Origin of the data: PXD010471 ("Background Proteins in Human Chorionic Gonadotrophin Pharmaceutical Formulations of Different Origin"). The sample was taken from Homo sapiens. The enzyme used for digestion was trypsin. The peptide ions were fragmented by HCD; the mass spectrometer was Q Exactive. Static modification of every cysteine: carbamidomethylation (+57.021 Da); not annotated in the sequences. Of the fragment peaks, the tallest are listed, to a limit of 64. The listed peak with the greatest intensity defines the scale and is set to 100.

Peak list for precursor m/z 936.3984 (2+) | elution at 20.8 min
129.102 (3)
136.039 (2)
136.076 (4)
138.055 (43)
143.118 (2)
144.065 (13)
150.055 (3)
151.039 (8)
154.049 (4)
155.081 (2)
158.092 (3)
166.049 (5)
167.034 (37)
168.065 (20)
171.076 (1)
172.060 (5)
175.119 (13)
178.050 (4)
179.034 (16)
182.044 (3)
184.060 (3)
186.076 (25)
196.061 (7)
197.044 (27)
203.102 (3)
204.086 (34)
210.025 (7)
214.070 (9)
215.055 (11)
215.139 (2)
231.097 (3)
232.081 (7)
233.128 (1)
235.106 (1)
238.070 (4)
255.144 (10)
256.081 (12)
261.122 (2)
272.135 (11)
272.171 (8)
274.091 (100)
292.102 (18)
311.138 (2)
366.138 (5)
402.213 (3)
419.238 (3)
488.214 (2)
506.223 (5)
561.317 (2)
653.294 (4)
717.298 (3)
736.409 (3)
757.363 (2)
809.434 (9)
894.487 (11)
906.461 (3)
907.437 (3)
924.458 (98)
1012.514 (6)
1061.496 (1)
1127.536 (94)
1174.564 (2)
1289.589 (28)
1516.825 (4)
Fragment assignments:
mz,ion
175.119,y1+
272.171,y2+
419.238,y3+
561.317,y5+
809.434,y7+
506.223,b5+
653.294,b6+
158.092,y1-NH3+
255.144,y2-NH3+
402.213,y3-NH3+
488.214,b5-H2O+
235.106,a2+
138.055,ox HexNAc fragment
144.065,ox HexNAc fragment
168.065,ox HexNAc-2H2O
186.076,ox HexNAc-H2O
204.086,ox HexNAc
274.091,ox NeuAc-H2O
292.102,ox NeuAc
366.138,ox HexHexNAc
924.458,Y0+
1127.536,Y1+
Shortlist: {"DFT[Glycan:O-HexNAc1Hex1NeuAc2]AAFPR": 0.90}
Monoisotopic mass: 1870.7731 Da
Mass error: +4.9 ppm
Matched intensity: 65%
Cleavages seen: 5 of 7
Taxon: Homo sapiens
Observed mass: 1870.782 Da
Residues whose order the peaks leave open: F2-T3